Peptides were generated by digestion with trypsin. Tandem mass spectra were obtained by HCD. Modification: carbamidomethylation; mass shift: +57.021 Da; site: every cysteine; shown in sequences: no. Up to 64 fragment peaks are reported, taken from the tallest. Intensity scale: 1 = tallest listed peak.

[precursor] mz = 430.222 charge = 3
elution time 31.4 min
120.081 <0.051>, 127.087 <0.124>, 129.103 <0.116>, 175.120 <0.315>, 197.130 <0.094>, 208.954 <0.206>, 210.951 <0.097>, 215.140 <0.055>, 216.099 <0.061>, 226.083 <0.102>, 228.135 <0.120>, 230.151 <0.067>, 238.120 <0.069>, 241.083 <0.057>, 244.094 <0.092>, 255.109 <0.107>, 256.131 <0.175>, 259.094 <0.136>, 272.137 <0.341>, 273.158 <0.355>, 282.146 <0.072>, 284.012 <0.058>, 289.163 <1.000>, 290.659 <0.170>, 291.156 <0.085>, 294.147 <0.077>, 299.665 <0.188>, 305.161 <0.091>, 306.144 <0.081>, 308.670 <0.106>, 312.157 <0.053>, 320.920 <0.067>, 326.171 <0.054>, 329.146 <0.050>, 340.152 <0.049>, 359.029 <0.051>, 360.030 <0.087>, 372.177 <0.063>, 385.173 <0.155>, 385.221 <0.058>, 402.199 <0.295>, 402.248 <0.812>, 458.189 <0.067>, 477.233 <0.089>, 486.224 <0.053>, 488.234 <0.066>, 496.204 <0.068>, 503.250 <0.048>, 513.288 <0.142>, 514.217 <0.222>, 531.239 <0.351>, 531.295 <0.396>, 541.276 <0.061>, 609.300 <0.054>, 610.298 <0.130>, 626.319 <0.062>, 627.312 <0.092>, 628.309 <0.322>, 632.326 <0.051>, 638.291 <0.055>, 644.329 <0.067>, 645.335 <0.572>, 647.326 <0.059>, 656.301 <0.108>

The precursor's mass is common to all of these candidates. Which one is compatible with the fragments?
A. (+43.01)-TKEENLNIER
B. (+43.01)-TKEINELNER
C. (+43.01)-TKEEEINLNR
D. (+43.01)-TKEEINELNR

Final answer: D, (+43.01)-TKEEINELNR. Matches among the b and y ions: 5 for A, 4 for B, 6 for C and 9 for D.

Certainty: near certain
Explained peaks:
175.120,y1 +R
289.163,y2 +N
402.248,y3 +L
531.295,y4 +E
645.335,y5 +N
273.158,b2 +(+43.01)-TK
402.199,b3 +E
531.239,b4 +E
644.329,b5 +I
272.137,y2-NH3
385.221,y3-NH3
628.309,y5-NH3
256.131,b2-NH3
385.173,b3-NH3
514.217,b4-NH3
626.319,b5-H2O
503.250,a4
216.099,internal NE-CO
226.083,internal NE-H2O
228.135,internal IN
241.083,internal EE-H2O
244.094,internal NE
259.094,internal EE
372.177,internal EEI
486.224,internal EEIN